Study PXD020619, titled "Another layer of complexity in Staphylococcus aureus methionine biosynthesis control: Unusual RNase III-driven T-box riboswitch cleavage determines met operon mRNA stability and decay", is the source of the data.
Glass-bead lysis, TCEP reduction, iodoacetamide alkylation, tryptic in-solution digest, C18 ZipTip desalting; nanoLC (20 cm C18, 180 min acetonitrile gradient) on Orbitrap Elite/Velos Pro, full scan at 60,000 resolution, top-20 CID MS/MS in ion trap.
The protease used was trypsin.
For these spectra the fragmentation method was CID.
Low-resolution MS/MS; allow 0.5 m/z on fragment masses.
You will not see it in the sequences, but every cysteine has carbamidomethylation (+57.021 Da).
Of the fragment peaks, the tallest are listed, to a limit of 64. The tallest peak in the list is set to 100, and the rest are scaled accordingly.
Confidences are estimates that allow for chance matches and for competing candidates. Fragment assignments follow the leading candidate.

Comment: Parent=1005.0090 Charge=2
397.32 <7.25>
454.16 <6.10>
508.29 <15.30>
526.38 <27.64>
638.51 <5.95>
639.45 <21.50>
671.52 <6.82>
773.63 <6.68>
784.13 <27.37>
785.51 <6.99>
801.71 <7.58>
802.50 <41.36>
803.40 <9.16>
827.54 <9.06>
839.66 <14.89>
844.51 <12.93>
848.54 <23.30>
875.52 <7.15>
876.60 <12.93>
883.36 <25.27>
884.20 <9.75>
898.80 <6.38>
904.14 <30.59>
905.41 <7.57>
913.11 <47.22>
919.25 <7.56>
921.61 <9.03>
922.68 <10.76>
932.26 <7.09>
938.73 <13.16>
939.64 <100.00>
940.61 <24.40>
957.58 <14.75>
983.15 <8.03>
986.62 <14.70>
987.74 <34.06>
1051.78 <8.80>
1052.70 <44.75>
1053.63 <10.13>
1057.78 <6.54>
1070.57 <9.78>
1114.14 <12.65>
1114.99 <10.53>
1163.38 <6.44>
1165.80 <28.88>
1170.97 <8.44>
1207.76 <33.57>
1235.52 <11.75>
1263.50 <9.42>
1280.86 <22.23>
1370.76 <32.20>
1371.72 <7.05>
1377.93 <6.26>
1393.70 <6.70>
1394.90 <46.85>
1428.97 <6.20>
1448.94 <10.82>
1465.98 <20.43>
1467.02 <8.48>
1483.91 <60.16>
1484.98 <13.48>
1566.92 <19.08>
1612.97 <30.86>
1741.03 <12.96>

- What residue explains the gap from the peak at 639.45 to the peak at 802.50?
  The spacing comes out at 163.05. That corresponds to tyrosine (Y), residue mass 163.06.

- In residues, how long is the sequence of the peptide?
  17 residues long.

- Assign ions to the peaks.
  397.32 -> y3; 639.45 -> y5; 802.50 -> y6; 939.64 -> y7; 1052.70 -> y8; 1165.80 -> y9; 1280.86 -> y10; 1394.90 -> y11; 1465.98 -> y12; 1566.92 -> y13; 784.13 -> y13++; 848.54 -> y14++; 913.11 -> y15++; 844.51 -> b8; 957.58 -> b9; 1070.57 -> b10; 1207.76 -> b11; 1370.76 -> b12; 1483.91 -> b13; 1612.97 -> b14; 1741.03 -> b15; 785.51 -> y6-NH3; 921.61 -> y7-H2O; 922.68 -> y7-NH3; 1377.93 -> y11-NH3; 1448.94 -> y12-NH3; 839.66 -> y14-H2O++; 904.14 -> y15-H2O++; 827.54 -> b8-NH3; 526.38 -> y4 or b5-H2O; 803.40 -> y6 M+1; 1371.72 -> b12 M+1; 1467.02 -> y12 M+1; 1484.98 -> b13 M+1

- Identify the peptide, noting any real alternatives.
  AIEETANDIIHYIEQNK(+8) - 0.99

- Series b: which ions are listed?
  b8, b9, b10, b11, b12, b13, b14 and b15.

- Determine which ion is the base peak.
  m/z: 939.64 | Ion: y7 | Description: the last 7 residues (HYIEQNK), charge 1+